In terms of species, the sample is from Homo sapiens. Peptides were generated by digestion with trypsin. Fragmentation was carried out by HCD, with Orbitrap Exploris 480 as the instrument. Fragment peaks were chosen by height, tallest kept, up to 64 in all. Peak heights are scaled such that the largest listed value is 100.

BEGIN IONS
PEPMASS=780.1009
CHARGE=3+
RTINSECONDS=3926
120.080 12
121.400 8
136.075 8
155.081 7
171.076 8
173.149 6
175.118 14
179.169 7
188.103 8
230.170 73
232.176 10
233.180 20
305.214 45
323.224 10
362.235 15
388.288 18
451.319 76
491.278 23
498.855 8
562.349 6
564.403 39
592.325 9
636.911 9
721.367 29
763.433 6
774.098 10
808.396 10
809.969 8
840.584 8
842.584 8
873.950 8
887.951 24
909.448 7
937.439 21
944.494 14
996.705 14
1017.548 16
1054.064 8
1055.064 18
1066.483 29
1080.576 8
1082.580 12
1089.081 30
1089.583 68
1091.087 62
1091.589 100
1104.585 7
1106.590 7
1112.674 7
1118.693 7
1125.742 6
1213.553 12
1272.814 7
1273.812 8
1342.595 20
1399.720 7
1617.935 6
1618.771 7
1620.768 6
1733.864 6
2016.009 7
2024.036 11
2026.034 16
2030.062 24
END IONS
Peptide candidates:
* [+304.2071]-GETESEEFEK[+304.2071]LK[+304.2071] - 0.99
Modifications: a TMTpro tag on the N-terminus, a TMTpro tag on K10 and a TMTpro tag on K12 | Monoisotopic mass: 2337.2885 Da | Precursor mass error: -3.3 ppm | Bonds covered: 11 of 11 | Species: Homo sapiens | Order not shown by the fragments: none
Peak labels:
120.08	imm F
305.21	intact tag
362.24	b1
451.32	y1
491.28	b2
498.86	y3++
564.40	y2
592.33	b3
636.91	y5++
721.37	b4
774.10	precursor-H2O+++
808.40	b5
887.95	b10++
909.45	a6
937.44	b6
944.49	b11++
996.71	y3
1066.48	b7
1125.74	y4
1213.55	b8
1272.81	y5
1273.81	y5 isotope
1342.60	b9
1617.94	y8